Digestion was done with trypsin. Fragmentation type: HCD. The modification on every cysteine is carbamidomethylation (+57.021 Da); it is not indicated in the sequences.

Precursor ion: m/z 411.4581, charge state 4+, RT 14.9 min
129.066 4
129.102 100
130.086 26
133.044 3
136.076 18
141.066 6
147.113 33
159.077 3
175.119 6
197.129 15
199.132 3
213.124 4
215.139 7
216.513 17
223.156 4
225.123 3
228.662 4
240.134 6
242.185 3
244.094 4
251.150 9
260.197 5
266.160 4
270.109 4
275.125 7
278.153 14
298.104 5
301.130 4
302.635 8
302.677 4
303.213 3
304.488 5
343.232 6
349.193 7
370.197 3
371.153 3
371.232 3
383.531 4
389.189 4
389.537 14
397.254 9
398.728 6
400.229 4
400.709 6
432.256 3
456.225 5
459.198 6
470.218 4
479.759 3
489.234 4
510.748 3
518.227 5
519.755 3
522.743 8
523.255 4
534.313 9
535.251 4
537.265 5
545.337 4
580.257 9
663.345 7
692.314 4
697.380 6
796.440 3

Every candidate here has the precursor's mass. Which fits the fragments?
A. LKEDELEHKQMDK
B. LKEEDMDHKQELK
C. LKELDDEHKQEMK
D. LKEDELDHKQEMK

Answer: C
Matched b and y ions per candidate: 3 for A, 5 for B, 10 for C and 8 for D.

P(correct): 99%
Peaks accounted for: 129.10 [y1-H2O], 130.09 [y1-NH3], 147.11 [y1], 242.19 [b2], 278.15 [y2], 343.23 [a3], 370.20 [b9³⁺], 371.23 [b3], 389.19 [y3-H2O], 400.71 [y6²⁺], 456.23 [y7-H2O²⁺], 518.23 [y4-NH3], 522.74 [y8²⁺], 535.25 [y4], 580.26 [y9²⁺], 663.35 [y5], 692.31 [y11-H2O²⁺]